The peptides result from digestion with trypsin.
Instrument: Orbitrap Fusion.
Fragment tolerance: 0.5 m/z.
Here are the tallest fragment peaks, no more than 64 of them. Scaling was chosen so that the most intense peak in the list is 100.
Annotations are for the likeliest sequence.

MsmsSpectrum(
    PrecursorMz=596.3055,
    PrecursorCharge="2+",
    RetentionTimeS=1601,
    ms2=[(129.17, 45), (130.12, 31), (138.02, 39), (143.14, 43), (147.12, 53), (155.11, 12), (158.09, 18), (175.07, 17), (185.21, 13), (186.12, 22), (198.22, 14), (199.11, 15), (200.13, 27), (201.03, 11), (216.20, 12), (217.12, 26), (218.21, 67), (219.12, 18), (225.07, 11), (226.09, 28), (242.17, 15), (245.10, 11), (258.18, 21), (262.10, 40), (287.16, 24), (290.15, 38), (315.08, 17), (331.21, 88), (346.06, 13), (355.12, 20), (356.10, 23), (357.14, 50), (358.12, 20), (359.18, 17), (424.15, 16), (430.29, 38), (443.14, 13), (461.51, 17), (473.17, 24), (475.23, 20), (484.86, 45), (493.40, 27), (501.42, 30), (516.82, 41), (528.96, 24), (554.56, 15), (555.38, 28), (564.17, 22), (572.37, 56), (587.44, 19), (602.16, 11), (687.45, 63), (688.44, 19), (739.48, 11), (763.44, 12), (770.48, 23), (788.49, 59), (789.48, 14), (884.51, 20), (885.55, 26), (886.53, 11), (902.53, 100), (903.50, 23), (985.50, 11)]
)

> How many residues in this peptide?
Residue count: 12.

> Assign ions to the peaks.
147.12 y_1 +K
218.21 y_2 +A
331.21 y_3 +L
430.29 y_4 +V
501.42 y_5 +A
572.37 y_6 +A
687.45 y_7 +D
788.49 y_8 +T
902.53 y_9 +N
143.14 b_2 +AA
290.15 b_3 +M(ox)
129.17 y_1-H2O
200.13 y_2-H2O
555.38 y_6-NH3
770.48 y_8-H2O
884.51 y_9-H2O
602.16 b_6-H2O
262.10 a_3
587.44 parent-H2O++
688.44 y_7 isotope
789.48 y_8 isotope
903.50 y_9 isotope

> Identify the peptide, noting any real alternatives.
AAM(ox)NTDAAVLAK
Conf.: confident, 99%
Alternatives: none close

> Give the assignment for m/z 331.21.
The signal at m/z 331.21 corresponds to y_3, namely the last 3 residues (LAK), charge 1+.